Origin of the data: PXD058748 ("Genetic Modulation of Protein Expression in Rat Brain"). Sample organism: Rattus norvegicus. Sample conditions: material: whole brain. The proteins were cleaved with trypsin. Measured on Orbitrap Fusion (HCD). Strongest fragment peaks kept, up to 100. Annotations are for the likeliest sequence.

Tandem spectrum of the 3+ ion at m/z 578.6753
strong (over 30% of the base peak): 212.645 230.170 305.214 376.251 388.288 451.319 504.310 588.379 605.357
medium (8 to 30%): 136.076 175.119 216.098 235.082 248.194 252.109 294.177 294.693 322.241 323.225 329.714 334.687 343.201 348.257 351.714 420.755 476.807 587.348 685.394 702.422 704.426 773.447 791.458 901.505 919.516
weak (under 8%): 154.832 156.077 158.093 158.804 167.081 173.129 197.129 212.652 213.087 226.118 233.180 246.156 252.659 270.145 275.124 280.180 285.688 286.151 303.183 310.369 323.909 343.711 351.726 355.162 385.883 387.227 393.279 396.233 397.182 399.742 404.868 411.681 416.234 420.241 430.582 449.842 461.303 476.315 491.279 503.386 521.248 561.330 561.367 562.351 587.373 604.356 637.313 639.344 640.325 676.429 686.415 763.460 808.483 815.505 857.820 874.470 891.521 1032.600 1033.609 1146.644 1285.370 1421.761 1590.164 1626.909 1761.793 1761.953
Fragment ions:
451.319 y1 +K[TMTpro]
588.379 y2 +H
294.693 y2²⁺
702.422 y3 +N
351.714 y3²⁺
815.505 y4 +I
376.251 b1 +[TMTpro]-A
504.310 b2 +Q
605.357 b3 +T
704.426 b4 +V
791.458 b5 +S
919.516 b6 +Q
1032.600 b7 +I
1146.644 b8 +N
685.394 y3-NH3
343.201 y3-NH3²⁺
399.742 y4-NH3²⁺
587.348 b3-H2O
686.415 b4-H2O
773.447 b5-H2O
901.505 b6-H2O
348.257 a1
476.315 a2
676.429 a4
763.460 a5
891.521 a6
216.098 int(SQ)
252.109 int(NH)
305.214 whole tag
1033.609 b7 iso1
Best candidate: [TMTpro]-AQTVSQINHK[TMTpro] (prob. 99%)
Theoretical neutral mass: 1733.0081 Da
Error: -2.3 ppm
Share of listed intensity explained: 52%
Cleavages seen: 9 of 9
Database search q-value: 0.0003
Protein: Golgi-associated PDZ and coiled-coil motif-containing protein (Gopc, A0A8I5ZTW6)
Position in protein: 85-94
Species: Rattus norvegicus
Order not shown by the fragments: none